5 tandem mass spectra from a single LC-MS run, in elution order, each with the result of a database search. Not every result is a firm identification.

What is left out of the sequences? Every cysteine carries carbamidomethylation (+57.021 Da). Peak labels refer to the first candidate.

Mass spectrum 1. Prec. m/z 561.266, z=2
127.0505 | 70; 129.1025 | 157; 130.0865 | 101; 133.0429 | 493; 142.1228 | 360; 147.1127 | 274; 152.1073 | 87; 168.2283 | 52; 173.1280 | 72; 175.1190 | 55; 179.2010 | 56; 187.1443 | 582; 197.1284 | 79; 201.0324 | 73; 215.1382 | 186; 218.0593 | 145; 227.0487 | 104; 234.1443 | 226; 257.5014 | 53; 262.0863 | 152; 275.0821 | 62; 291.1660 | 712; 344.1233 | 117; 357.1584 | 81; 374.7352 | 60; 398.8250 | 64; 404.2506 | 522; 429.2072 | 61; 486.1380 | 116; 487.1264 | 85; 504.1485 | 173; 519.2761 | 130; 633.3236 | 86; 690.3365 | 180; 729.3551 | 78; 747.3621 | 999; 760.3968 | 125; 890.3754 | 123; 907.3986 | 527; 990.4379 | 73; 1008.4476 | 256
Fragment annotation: 147.1127 y1 | 234.1443 y2 | 291.1660 y3 | 404.2506 y4 | 519.2761 y5 | 633.3236 y6 | 690.3365 y7 | 747.3621 y8 | 907.3986 y9 | 1008.4476 y10 | 215.1382 b2 | 129.1025 y1-H2O | 130.0865 y1-NH3 | 729.3551 y8-H2O | 890.3754 y9-NH3 | 990.4379 y10-H2O | 197.1284 b2-H2O | 357.1584 b3-H2O | 187.1443 a2 | 218.0593 int CG | 262.0863 int TC | 275.0821 int CGG | 133.0429 C(cam) immonium
Proposed sequence: ITCGGNN(deam)IGSK
Est. probability: 0.95
Also possible: none found
Modifications: deamidation on N7; Matched intensity: 78%; Measured neutral mass: 1120.517 Da

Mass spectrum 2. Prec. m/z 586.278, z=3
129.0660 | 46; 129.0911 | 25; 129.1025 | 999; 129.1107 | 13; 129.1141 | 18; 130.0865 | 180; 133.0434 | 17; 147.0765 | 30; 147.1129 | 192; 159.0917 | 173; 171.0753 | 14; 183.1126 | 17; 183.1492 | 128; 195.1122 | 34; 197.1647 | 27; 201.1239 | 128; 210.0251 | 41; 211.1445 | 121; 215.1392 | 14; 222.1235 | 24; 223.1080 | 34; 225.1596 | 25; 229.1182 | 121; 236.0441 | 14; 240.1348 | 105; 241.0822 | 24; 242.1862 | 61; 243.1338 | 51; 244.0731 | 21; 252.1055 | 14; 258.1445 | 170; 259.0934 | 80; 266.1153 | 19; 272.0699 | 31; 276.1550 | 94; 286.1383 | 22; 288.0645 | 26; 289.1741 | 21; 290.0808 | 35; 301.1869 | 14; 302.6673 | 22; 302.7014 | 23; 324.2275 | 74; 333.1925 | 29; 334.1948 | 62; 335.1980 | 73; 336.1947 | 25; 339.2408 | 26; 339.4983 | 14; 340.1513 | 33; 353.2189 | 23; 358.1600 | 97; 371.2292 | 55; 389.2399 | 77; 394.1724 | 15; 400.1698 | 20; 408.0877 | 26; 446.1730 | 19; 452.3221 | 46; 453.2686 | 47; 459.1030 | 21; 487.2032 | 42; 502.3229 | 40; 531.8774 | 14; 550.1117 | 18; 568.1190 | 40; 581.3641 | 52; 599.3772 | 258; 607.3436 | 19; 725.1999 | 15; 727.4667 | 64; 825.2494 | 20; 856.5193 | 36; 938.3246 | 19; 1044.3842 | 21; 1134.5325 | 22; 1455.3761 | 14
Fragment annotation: no ion series assigned
Proposed sequence: not identified
Measured neutral mass: 1755.812 Da

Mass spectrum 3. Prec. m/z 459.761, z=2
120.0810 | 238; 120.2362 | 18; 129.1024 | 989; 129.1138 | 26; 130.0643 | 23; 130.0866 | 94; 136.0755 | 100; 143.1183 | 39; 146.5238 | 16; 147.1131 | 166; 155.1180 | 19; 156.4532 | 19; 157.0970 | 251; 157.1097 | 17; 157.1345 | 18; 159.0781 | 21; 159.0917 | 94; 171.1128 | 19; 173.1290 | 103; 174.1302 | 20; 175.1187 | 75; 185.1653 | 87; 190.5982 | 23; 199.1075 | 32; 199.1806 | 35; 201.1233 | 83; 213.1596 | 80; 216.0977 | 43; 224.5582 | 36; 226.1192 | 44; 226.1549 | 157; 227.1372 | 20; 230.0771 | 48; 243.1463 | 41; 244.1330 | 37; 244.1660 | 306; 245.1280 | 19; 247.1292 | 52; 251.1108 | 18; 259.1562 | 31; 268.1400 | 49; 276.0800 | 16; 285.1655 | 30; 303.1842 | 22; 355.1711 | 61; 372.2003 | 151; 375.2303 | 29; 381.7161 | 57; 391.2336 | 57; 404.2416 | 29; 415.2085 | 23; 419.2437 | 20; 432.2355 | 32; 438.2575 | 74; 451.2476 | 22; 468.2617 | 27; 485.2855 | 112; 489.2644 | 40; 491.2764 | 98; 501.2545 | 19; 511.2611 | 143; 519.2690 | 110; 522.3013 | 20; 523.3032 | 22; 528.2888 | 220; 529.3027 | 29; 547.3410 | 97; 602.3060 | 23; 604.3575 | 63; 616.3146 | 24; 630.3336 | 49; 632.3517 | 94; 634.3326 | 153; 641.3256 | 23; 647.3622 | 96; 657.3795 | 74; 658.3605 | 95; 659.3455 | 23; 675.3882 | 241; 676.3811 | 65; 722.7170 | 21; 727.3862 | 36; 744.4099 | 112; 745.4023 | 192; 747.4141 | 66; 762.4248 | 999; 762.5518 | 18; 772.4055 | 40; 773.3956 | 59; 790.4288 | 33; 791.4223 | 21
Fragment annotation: 147.1131 y1 | 244.1660 y2 | 391.2336 y3 | 547.3410 y4 | 675.3882 y5 | 762.4248 y6 | 381.7161 y6++ | 157.0970 b1 | 244.1330 b2 | 528.2888 b4 | 772.4055 b6 | 130.0866 y1-NH3 | 226.1549 y2-H2O | 227.1372 y2-NH3 | 658.3605 y5-NH3 | 744.4099 y6-H2O | 745.4023 y6-NH3 | 226.1192 b2-H2O | 511.2611 b4-NH3 | 129.1024 a1 | 451.2476 prec-NH3++ | 216.0977 int SQ | 245.1280 int FP | 285.1655 int QR | 372.2003 int SQR | 432.2355 int QRF | 519.2690 int SQRF | 120.0810 F immonium | 129.1138 R immonium
Proposed sequence: (carb)-LSQRFPK
Est. probability: 0.90
Also possible: none found
Modifications: carbamylation on the N-terminus; Matched intensity: 64%; Taxon: Homo sapiens; Measured neutral mass: 917.507 Da

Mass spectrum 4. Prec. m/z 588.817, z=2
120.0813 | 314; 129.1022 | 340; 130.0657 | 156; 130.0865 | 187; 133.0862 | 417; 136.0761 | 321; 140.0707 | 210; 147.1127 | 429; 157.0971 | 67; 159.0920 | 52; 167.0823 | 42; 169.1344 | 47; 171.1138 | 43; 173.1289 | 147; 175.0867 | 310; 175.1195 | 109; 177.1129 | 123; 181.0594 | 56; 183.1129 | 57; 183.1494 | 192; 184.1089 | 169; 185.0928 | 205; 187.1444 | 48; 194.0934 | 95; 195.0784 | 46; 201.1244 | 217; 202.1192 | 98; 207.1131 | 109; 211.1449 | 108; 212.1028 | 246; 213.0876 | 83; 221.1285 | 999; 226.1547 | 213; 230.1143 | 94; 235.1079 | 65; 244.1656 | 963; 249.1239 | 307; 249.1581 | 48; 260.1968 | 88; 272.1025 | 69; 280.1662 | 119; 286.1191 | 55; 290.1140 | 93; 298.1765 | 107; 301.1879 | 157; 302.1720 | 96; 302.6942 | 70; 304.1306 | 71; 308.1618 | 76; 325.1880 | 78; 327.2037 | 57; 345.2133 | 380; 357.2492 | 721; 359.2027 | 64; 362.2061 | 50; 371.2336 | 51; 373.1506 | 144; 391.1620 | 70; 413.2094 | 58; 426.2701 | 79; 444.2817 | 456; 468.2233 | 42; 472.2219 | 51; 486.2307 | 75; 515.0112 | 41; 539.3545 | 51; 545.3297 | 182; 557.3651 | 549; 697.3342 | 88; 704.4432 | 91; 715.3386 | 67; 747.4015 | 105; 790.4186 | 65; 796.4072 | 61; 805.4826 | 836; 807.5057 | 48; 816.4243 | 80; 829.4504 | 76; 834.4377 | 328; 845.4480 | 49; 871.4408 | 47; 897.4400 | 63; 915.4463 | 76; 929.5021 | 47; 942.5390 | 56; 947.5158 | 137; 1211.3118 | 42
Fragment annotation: 147.1127 y1 | 244.1656 y2 | 345.2133 y3 | 444.2817 y4 | 545.3297 y5 | 747.4015 y6 | 834.4377 y7 | 947.5158 y8 | 230.1143 b2 | 129.1022 y1-H2O | 130.0865 y1-NH3 | 226.1547 y2-H2O | 327.2037 y3-H2O | 426.2701 y4-H2O | 816.4243 y7-H2O | 929.5021 y8-H2O | 212.1028 b2-H2O | 213.0876 b2-NH3 | 325.1880 b3-H2O | 715.3386 b6-H2O | 202.1192 a2 | 280.1662 int VTP-H2O | 298.1765 int VTP | 302.1720 int TLS | 373.1506 int SW(ox)T-H2O | 391.1620 int SW(ox)T | 159.0920 W immonium
Proposed sequence: QTLSW(ox)TVTPK
Est. probability: 0.90
Also possible: none found
Modifications: oxidation on W5; Matched intensity: 37%; Taxon: Homo sapiens; Measured neutral mass: 1175.619 Da

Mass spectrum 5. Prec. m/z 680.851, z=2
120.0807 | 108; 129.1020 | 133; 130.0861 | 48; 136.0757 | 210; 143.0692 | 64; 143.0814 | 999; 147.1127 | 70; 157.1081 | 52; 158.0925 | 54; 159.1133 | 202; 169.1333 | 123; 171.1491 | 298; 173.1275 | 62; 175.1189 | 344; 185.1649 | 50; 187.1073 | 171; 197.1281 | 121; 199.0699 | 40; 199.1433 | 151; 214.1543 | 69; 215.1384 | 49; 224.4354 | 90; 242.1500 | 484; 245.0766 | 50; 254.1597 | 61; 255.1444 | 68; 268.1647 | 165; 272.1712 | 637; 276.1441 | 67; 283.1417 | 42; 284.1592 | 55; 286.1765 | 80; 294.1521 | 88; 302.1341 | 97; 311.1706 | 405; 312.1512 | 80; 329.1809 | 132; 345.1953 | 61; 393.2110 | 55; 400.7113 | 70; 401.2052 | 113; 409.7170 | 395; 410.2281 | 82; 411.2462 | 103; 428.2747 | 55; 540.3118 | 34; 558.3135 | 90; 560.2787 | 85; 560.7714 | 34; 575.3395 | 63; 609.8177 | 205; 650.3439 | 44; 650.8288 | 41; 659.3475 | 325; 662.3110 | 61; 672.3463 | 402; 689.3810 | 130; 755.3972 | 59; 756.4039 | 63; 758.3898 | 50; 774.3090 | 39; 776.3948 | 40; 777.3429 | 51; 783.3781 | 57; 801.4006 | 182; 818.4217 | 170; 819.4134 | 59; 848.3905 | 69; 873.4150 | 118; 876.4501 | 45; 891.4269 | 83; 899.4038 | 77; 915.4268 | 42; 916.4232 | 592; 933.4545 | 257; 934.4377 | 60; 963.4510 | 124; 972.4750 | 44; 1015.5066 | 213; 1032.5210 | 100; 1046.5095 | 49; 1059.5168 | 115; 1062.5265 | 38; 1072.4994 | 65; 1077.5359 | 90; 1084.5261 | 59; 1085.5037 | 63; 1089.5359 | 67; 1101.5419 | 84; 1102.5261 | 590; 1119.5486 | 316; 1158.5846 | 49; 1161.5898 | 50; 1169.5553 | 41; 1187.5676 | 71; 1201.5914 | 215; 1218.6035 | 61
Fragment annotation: 175.1189 y1 | 272.1712 y2 | 428.2747 y3 | 575.3395 y4 | 689.3810 y5 | 345.1953 y5++ | 818.4217 y6 | 409.7170 y6++ | 933.4545 y7 | 1032.5210 y8 | 1119.5486 y9 | 560.2787 y9++ | 609.8177 y10++ | 143.0814 b1 | 242.1500 b2 | 329.1809 b3 | 1089.5359 b9 | 157.1081 y1-H2O | 158.0925 y1-NH3 | 254.1597 y2-H2O | 255.1444 y2-NH3 | 411.2462 y3-NH3 | 558.3135 y4-NH3 | 801.4006 y6-NH3 | 400.7113 y6-H2O++ | 401.2052 y6-NH3++ | 916.4232 y7-NH3 | 1015.5066 y8-NH3 | 1101.5419 y9-H2O | 1102.5261 y9-NH3 | 1201.5914 y10-NH3 | 311.1706 b3-H2O | 915.4268 b8-H2O | 1072.4994 b9-NH3 | 1169.5553 b10-NH3 | 214.1543 a2 | 672.3463 prec-NH3++ | 159.1133 int VS-CO | 187.1073 int VS | 245.0766 int DE | 268.1647 int VSV-H2O | 286.1765 int VSV | 302.1341 int SVD | 120.0807 F immonium
Proposed sequence: (carb)-VVSVDENFRPR
Est. probability: 0.90
Also possible: none found
Modifications: carbamylation on the N-terminus; Matched intensity: 68%; Taxon: Homo sapiens; Measured neutral mass: 1359.687 Da

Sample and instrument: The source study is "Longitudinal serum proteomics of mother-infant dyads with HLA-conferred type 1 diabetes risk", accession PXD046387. Source species: Homo sapiens. Serum diluted in 8 M urea, reduced (DTT), alkylated (IAA), trypsin digested, SepPak desalted; 500 ng on EASY-nLC 1200 with 40 cm C18 column, Q Exactive HF, data-dependent top-15 HCD. Proteolytic enzyme: trypsin. How were the spectra acquired? On Q Exactive HF, using HCD.